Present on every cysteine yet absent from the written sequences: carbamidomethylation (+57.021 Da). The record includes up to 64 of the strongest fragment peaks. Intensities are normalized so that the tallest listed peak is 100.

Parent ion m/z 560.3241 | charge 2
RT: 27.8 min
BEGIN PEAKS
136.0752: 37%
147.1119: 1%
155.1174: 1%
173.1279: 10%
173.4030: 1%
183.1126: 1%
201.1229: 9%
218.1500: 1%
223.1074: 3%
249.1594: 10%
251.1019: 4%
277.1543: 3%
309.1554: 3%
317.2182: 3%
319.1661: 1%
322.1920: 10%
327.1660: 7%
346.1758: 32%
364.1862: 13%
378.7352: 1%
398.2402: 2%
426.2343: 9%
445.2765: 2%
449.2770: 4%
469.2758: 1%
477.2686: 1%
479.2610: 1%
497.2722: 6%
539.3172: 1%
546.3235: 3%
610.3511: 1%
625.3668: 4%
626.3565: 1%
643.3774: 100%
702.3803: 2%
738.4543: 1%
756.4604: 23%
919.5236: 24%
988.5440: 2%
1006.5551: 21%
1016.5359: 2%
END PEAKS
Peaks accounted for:
mz,ion
136.0752,immonium Y
147.1119,y1
173.1279,a2
183.1126,b2-H2O
201.1229,b2
218.1500,y2
223.1074,int. SY-CO
249.1594,int. YL-CO
251.1019,int. SY
277.1543,int. YL
309.1554,int. PTQ-H2O
317.2182,y3
322.1920,y6(2+)
327.1660,int. PTQ
346.1758,b3-H2O
364.1862,b3
378.7352,y7(2+)
426.2343,int. PTQV
445.2765,y4
449.2770,a4
477.2686,b4
497.2722,int. PTQVA
546.3235,y5
625.3668,y6-H2O
626.3565,y6-NH3
643.3774,y6
738.4543,y7-H2O
756.4604,y7
919.5236,y8
988.5440,y9-H2O
1006.5551,y9
Hits:
1. LSYLPTQVAK (prob. 0.99)
Mods: none | Monoisotopic mass: 1118.6336 Da | Error: +0.1 ppm | Intensity explained: 96% | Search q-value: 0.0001 | Source protein: Pseudomonalisin (pcp4, A0A0D8FTV2) | Protein positions: 130-139 | Peptide ends: one end was not made by the enzyme

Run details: The analysed material came from Ferrimicrobium acidiphilum DSM 19497. Sample details: strain: DSM 19497; material: cells. Peptides were generated by digestion with trypsin. Data were collected with HCD fragmentation on Orbitrap Fusion.